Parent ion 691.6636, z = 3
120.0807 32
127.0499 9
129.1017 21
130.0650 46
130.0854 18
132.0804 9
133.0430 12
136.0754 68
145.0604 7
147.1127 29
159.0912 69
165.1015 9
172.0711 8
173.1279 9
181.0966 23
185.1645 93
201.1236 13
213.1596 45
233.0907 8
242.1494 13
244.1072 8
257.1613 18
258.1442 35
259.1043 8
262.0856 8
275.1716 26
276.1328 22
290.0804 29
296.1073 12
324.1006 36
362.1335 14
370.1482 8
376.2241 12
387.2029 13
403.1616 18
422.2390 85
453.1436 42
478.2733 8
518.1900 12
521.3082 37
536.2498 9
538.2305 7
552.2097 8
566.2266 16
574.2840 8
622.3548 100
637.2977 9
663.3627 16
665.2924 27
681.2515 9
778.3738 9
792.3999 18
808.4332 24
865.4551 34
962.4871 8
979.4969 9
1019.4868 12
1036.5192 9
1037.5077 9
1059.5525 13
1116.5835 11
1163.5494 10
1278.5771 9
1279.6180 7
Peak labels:
- 147.1127: y1 +K
- 275.1716: y2 +Q
- 422.2390: y3 +F
- 521.3082: y4 +V
- 622.3548: y5 +T
- 808.4332: y6 +W
- 865.4551: y7 +G
- 979.4969: y8 +N
- 1036.5192: y9 +G
- 213.1596: b2 +LV
- 376.2241: b3 +Y
- 536.2498: b4 +C[+57.0215]
- 665.2924: b5 +E
- 778.3738: b6 +I
- 129.1017: y1-18
- 130.0854: y1-17
- 257.1613: y2-18
- 258.1442: y2-17
- 1019.4868: y9-17
- 1163.5494: y11-17
- 1278.5771: y12-17
- 185.1645: a2
- 637.2977: a5
- 127.0499: GS-18 internal
- 145.0604: GS internal
- 172.0711: GN internal
- 173.1279: TV-28 internal
- 201.1236: TV internal
- 244.1072: GW internal
- 259.1043: SGN internal
- 262.0856: C[+57.0215]E-28 internal
- 276.1328: FQ internal
- 290.0804: C[+57.0215]E internal
- 296.1073: YC[+57.0215]-28 internal
- 324.1006: YC[+57.0215] internal
- 387.2029: WTV internal
- 403.1616: C[+57.0215]EI internal
- 453.1436: YC[+57.0215]E internal
- 518.1900: C[+57.0215]EID internal
- 552.2097: VYC[+57.0215]E internal
- 566.2266: YC[+57.0215]EI internal
- 120.0807: immonium F
- 133.0430: immonium C(cam)
- 136.0754: immonium Y
- 159.0912: immonium W
Candidate: LVYC[+57.0215]EIDGSGNGWTVFQK
How sure: almost certain, 99%
Modifications: carbamidomethylation on C4; Monoisotopic mass: 2071.9673 Da; Precursor error: +0.8 ppm; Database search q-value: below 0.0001; Neutral mass: 2071.969 Da

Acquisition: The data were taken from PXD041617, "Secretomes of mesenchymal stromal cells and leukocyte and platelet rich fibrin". The sample originates from Homo sapiens. Sample conditions: material: L-PRF conditioned medium; extract: conditioned medium, 3 kDa ultrafiltration. Protease for the digest: trypsin. Which instrument and fragmentation? LTQ Orbitrap Elite and HCD.